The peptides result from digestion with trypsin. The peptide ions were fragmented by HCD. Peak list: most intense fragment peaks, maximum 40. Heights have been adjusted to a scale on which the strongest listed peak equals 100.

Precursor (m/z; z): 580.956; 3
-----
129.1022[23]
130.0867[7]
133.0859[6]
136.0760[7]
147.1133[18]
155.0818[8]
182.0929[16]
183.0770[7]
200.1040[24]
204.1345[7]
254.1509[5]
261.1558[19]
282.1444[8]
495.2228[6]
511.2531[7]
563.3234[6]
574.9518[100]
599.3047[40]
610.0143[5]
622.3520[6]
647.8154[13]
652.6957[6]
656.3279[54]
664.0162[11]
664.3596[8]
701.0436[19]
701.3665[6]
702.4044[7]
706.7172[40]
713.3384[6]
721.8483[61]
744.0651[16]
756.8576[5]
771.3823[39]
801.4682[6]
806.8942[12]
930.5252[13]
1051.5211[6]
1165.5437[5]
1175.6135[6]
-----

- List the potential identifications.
  * QAVMNSALRQMSYGGK - 99%

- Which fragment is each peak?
  147.1133,y1
204.1345,y2
261.1558,y3
511.2531,y5
599.3047,y11(2+)
656.3279,y12(2+)
721.8483,y13(2+)
771.3823,y14(2+)
806.8942,y15(2+)
200.1040,b2
129.1022,y1-H2O
130.0867,y1-NH3
647.8154,y12-NH3(2+)
713.3384,y13-NH3(2+)
182.0929,b2-H2O
183.0770,b2-NH3
282.1444,b3-NH3
574.9518,precursor-H2O(3+)
136.0760,imm Y

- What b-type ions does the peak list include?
  b2.

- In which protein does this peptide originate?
  RNA-binding protein 7 (RBM7, Q9Y580), residues 144 to 159.

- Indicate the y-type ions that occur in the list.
  y1, y2, y3, y5, y11, y12, y13, y14 and y15.